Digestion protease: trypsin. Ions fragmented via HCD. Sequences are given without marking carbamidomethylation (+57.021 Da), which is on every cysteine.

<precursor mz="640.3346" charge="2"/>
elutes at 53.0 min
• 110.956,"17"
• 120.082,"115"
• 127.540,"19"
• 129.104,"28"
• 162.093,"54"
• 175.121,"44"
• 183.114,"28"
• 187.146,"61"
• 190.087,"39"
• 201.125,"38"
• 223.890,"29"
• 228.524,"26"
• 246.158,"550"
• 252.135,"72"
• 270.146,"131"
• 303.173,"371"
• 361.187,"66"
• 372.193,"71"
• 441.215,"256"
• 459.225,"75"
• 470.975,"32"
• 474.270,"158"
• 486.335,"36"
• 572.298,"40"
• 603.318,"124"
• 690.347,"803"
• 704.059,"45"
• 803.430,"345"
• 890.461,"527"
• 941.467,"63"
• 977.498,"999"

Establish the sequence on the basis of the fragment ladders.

The precursor is at m/z 640.3346, its charge is 2+, and its neutral mass is 1278.655 Da.

The y series is read from the C-terminus and starts from water plus a proton (19.018):
y1 175.121: +156.103 = R
y2 246.158: +71.037 = A
y3 361.187: +115.029 = D
y4 474.270: +113.083 = L/I
y5 603.318: +129.048 = E
y6 690.347: +87.029 = S
y7 803.430: +113.083 = L/I
y8 890.461: +87.031 = S
y9 977.498: +87.037 = S
The gap from the last y ion to the whole peptide (MH+) is 302.16, which corresponds to an unread stretch

Take a proton (1.007) as the start and read the b series from the N-terminus:
b1 190.087: +189.080 = F with the terminal +42.01
b2 303.173: +113.086 = L/I

The matched peptide reads (ac)-FISSLSEIDAR and has a calculated mass of 1278.646 Da. Telling L from I takes more than these masses.

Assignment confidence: 0.99
Peak labels: 120.08: imm. F, 162.09: a1+, 175.12: y1+, 183.11: internal IS-H2O, 190.09: b1+, 201.13: internal IS, 246.16: y2+, 303.17: b2+, 361.19: y3+, 372.19: b3-H2O+, 459.23: b4-H2O+, 474.27: y4+, 603.32: y5+, 690.35: y6+, 803.43: y7+, 890.46: y8+, 977.50: y9+